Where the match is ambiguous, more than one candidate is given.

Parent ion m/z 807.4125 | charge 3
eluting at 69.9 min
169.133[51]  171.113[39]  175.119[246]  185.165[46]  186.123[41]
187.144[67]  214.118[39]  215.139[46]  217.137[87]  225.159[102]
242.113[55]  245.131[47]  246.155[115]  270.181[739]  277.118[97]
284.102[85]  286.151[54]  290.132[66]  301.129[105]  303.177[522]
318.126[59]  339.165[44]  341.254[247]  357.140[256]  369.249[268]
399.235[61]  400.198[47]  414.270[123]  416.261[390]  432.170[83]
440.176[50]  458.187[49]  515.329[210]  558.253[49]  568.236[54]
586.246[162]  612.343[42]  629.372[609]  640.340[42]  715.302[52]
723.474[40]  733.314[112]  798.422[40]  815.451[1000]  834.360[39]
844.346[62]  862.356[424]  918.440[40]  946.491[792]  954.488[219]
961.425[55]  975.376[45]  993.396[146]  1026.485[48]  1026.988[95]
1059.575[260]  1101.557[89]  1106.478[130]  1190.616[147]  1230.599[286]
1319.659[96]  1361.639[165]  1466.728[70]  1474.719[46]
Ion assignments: 175.119 -> y1 +R; 246.155 -> y2 +A; 303.177 -> y3 +G; 416.261 -> y4 +L; 515.329 -> y5 +V; 629.372 -> y6 +N; 815.451 -> y7 +W; 946.491 -> y8 +M; 1059.575 -> y9 +L; 1190.616 -> y10 +M; 1319.659 -> y11 +E; 1466.728 -> y12 +F; 1026.485 -> y19(2+); 270.181 -> b3 +VGI; 369.249 -> b4 +V; 954.488 -> b11; 1101.557 -> b12 +F; 1230.599 -> b13 +E; 1361.639 -> b14 +M; 1474.719 -> b15 +L; 286.151 -> y3-NH3; 399.235 -> y4-NH3; 612.343 -> y6-NH3; 798.422 -> y7-NH3; 341.254 -> a4; 171.113 -> int GI; 186.123 -> int NV-CO; 214.118 -> int NV; 217.137 -> int ML-CO; 242.113 -> int PGS; 245.131 -> int ML; 277.118 -> int FE; 290.132 -> int MW-CO; 301.129 -> int WN; 318.126 -> int MW; 357.140 -> int PGSD; 400.198 -> int WNV; 432.170 -> int MWN; 458.187 -> int PGSDT; 1026.988 -> y19(2+)+i
Proposed peptide: VGIVPGSDTGAFEMLMWNVLGAR
P(correct): 0.99
Mods: none | Formula: C108H170N28O31S2 | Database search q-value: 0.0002 | Source protein: phosphoserine transaminase (Cthe_0295, A3DC54) | Residues: 65-87 | Observed mass: 2419.216 Da | Stretches of unproven order: V1-I3, P5-A11

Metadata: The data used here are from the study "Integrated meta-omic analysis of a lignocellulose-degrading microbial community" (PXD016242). Sample details: organism: SEM1b microbial consortium (Ruminiclostridium thermocellum, Coprothermobacter proteolyticus, Methanothermobacter thermautotrophicus and others); material: cells from culture; medium: spruce cellulose medium; time: 18 h. The proteins had been digested by trypsin. Precursors were fragmented using HCD; instrument: Q Exactive.